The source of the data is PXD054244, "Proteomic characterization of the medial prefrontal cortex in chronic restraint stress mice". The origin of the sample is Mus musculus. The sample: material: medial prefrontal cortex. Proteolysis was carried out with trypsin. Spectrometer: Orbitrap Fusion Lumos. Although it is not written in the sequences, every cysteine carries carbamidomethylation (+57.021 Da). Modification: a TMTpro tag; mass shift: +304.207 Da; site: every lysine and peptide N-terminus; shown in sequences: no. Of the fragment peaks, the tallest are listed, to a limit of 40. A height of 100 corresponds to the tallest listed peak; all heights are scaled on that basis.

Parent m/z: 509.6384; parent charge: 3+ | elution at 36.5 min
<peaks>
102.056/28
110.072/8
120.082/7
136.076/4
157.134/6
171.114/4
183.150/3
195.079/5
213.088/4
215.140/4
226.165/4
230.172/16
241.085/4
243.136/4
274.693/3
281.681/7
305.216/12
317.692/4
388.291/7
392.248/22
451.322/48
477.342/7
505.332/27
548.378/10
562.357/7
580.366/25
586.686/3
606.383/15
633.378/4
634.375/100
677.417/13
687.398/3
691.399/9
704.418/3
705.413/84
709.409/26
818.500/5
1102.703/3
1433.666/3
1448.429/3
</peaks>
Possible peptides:
  SLEAIEEK (prob. 99%)
Modified residues: only the fixed ones
Calculated mass: 1525.8849 Da
Mass error: +5.6 ppm
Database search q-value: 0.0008
Protein match: Inactive phospholipase C-like protein 1 (Plcl1, Q3USB7)
Protein positions: 1080-1087
Measured neutral mass: 1525.893 Da
Residues the ladder does not order: none
Fragment assignments: 451.322 y1 | 226.165 y1²⁺ | 580.366 y2 | 709.409 y3 | 392.248 b1 | 505.332 b2 | 634.375 b3 | 705.413 b4 | 818.500 b5 | 562.357 y2-H2O | 281.681 y2-H2O²⁺ | 691.399 y3-H2O | 687.398 b4-H2O | 477.342 a2 | 606.383 a3 | 677.417 a4 | 215.140 int LE-CO | 243.136 int LE | 102.056 imm. E | 305.216 whole tag